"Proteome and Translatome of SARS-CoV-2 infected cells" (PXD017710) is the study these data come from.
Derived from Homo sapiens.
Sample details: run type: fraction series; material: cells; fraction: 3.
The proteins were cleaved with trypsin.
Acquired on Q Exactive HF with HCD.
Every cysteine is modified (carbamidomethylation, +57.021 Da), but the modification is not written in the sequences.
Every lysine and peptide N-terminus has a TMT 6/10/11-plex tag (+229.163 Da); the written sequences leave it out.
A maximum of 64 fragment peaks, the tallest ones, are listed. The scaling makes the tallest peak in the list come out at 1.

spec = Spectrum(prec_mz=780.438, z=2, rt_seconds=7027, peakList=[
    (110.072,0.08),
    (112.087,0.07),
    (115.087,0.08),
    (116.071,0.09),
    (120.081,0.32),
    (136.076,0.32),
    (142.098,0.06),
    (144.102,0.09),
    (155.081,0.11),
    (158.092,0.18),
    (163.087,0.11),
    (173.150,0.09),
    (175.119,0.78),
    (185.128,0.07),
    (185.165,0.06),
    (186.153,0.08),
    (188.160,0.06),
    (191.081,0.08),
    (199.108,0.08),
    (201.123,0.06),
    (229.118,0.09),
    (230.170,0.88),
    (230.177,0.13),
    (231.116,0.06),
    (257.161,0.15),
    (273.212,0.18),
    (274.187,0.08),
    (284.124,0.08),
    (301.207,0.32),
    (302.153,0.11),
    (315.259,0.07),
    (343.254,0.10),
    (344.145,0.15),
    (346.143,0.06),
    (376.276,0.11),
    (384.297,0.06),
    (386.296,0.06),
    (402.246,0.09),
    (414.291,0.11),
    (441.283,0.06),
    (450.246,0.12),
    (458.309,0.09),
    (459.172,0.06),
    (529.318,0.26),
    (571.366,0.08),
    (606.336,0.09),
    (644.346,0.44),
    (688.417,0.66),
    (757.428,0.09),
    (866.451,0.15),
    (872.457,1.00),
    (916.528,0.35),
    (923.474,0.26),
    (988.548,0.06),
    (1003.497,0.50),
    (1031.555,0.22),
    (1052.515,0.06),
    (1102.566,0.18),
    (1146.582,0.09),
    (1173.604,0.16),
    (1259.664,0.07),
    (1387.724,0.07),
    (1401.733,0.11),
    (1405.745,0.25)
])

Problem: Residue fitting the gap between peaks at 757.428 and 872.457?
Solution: Observed difference: 115.029. Matching residue: aspartate (D). Residue mass: 115.027.

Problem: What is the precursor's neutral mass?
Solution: 1558.861 Da; that is (m/z − 1.00728) times 2.

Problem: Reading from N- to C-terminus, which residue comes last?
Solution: Arginine (R)

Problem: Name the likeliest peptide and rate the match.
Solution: ALDDLDMVAIVR
Certainty: near certain
Competing matches: -

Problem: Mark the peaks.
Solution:
| m/z | ion |
|---|---|
| 112.087 | Imm-R-NH3 |
| 158.092 | y1-NH3 |
| 175.119 | y1 |
| 185.128 | internal AI |
| 201.123 | internal LD-CO |
| 229.118 | internal LD |
| 230.170 | tag ion |
| 231.116 | internal MV |
| 257.161 | y2-NH3 |
| 273.212 | a1 |
| 274.187 | y2 |
| 301.207 | b1 |
| 302.153 | internal MVA |
| 344.145 | internal LDD |
| 346.143 | internal DMV |
| 386.296 | a2 |
| 414.291 | b2 |
| 441.283 | y4-NH3 |
| 458.309 | y4 |
| 459.172 | internal DDLD |
| 529.318 | b3 |
| 644.346 | b4 |
| 688.417 | y6 |
| 757.428 | b5 |
| 872.457 | b6 |
| 916.528 | y8 |
| 1003.497 | b7 |
| 1031.555 | y9 |
| 1102.566 | b8 |
| 1146.582 | y10 |
| 1173.604 | b9 |
| 1259.664 | y11 |